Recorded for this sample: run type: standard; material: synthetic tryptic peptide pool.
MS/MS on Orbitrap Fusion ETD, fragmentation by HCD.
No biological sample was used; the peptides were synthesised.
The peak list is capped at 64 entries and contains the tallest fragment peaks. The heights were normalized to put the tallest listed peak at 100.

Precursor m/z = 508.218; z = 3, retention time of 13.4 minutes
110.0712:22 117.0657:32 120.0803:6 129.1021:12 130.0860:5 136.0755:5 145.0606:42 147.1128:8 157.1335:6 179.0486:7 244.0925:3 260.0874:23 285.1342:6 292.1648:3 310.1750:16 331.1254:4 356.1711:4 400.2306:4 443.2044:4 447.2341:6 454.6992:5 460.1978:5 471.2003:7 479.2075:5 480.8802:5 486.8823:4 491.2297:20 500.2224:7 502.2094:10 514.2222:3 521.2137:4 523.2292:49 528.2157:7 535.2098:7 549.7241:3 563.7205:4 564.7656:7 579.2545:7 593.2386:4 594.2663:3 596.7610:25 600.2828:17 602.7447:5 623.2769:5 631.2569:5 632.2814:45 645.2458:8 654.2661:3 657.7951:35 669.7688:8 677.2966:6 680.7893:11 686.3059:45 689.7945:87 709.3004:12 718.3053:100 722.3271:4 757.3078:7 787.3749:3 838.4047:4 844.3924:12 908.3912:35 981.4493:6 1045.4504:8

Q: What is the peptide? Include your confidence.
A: SGDAFHGEQM(+15.99)HYK, almost certain, 99%

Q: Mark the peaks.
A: [(110.0712, "immonium H"), (117.0657, "a2"), (120.0803, "immonium F"), (129.1021, "y1-H2O"), (130.0860, "y1-NH3"), (136.0755, "immonium Y"), (145.0606, "b2"), (147.1128, "y1"), (244.0925, "internal GDA"), (260.0874, "b3"), (285.1342, "internal FH"), (292.1648, "y2-H2O"), (310.1750, "y2"), (331.1254, "b4"), (356.1711, "internal AFH"), (447.2341, "y3"), (454.6992, "y7 2+"), (460.1978, "y11 3+"), (471.2003, "internal DAFH"), (479.2075, "y12 3+"), (486.8823, "precursor-CH4SO 3+"), (491.2297, "y8-CH4SO 2+"), (502.2094, "precursor-H2O 3+"), (514.2222, "y8-H2O 2+"), (523.2292, "y8 2+"), (564.7656, "y9-CH4SO 2+"), (594.2663, "y4"), (596.7610, "y9 2+"), (600.2828, "y10-CH4SO 2+"), (623.2769, "y10-H2O 2+"), (632.2814, "y10 2+"), (654.2661, "b7-H2O"), (657.7951, "y11-CH4SO 2+"), (680.7893, "y11-H2O 2+"), (686.3059, "y12-CH4SO 2+"), (689.7945, "y11 2+"), (709.3004, "y12-H2O 2+"), (718.3053, "y12 2+"), (722.3271, "y5"), (787.3749, "y6-CH4SO"), (844.3924, "y7-CH4SO"), (908.3912, "y7"), (981.4493, "y8-CH4SO"), (1045.4504, "y8")]